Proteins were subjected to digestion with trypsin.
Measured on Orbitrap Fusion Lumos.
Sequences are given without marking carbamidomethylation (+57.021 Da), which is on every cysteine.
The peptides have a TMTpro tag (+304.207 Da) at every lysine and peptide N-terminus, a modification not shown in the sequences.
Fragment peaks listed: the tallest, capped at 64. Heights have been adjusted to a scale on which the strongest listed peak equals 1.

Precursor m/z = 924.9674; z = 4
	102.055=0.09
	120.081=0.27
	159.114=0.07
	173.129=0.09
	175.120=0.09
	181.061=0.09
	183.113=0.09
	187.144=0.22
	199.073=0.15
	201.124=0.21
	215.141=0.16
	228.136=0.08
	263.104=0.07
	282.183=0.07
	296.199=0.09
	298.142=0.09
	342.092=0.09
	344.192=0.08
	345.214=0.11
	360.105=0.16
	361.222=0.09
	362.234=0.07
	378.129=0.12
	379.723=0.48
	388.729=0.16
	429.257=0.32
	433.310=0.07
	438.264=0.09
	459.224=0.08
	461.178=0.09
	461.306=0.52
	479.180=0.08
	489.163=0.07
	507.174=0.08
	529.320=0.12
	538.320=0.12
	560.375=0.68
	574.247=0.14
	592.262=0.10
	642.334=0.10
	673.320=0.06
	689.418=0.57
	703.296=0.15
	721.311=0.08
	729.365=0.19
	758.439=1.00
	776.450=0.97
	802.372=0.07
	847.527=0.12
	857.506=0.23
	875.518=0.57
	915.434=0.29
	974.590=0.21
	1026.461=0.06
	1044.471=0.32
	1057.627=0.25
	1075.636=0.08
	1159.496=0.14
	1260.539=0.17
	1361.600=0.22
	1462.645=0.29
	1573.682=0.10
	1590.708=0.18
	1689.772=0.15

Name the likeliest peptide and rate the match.
GVVESVVTIEDDFITVVQTTTDEGESGSHSVR
Conf.: almost certain

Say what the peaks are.
y1 = 175.120, y3 = 361.222, y6 = 642.334, y7 = 729.365, y9 = 915.434, y10 = 1044.471, y11 = 1159.496, y12 = 1260.539, y13 = 1361.600, y14 = 1462.645, y15 = 1590.708, y16 = 1689.772, b1 = 362.234, b2 = 461.306, b3 = 560.375, b4 = 689.418, b5 = 776.450, b6 = 875.518, b7 = 974.590, b8 = 1075.636, y3-NH3 = 344.192, y10-H2O = 1026.461, y15-NH3 = 1573.682, b5-H2O = 758.439, b6-H2O = 857.506, b8-H2O = 1057.627, a2 = 433.310, a6 = 847.527, VT-CO internal = 173.129, VT-H2O internal = 183.113, TI-CO internal = 187.144, VT internal = 201.124, TI internal = 215.141, VQ internal = 228.136, DF internal = 263.104, EDD-H2O internal = 342.092, EDD internal = 360.105, DDF internal = 378.129, EDDF internal = 507.174, E immonium = 102.055, F immonium = 120.081

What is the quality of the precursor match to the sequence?
The theoretical value, m/z 924.9657, yields a relative error of +1.8 ppm.